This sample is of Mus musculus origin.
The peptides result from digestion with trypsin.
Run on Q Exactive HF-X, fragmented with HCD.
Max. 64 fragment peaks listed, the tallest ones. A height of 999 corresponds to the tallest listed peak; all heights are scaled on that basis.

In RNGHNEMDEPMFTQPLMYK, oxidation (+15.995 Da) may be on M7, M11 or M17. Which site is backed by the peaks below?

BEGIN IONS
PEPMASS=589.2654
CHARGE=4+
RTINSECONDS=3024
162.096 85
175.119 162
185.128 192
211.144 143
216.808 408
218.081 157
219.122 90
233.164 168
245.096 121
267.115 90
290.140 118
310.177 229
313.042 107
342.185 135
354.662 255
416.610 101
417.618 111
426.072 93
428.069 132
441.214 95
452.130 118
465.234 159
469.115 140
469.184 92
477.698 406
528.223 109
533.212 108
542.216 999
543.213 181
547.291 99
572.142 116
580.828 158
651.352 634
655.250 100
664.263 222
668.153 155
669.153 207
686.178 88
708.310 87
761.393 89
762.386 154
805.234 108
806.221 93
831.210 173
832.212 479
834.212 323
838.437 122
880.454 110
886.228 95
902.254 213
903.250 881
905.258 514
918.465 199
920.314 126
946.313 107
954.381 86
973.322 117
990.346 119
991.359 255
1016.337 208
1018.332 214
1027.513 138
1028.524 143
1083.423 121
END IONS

Assigned site M11: RNGHNEMDEPM[Oxidation]FTQPLMYK. Evidence: b8^2+ at 477.698, b9^2+ at 542.216 and b9 at 1083.423. Fits M11. Does not fit M7. Looking at y5 at 651.352, b11^2+ at 664.263 and y8 at 1027.513, the match is with M11, not with M17.

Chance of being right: 0.99
Fragment matches: b5^2+ = 290.14 | y2 = 310.18 | int. PLM = 342.19 | b6^2+ = 354.66 | y3 = 441.21 | b4 = 465.23 | b8-17^2+ = 469.18 | b8^2+ = 477.70 | b9-18^2+ = 533.21 | b9^2+ = 542.22 | y5 = 651.35 | b11-18^2+ = 655.25 | b11^2+ = 664.26 | b6 = 708.31 | y6-17 = 762.39 | y7 = 880.45 | b8 = 954.38 | y8 = 1027.51 | y8 isotope = 1028.52 | b9 = 1083.42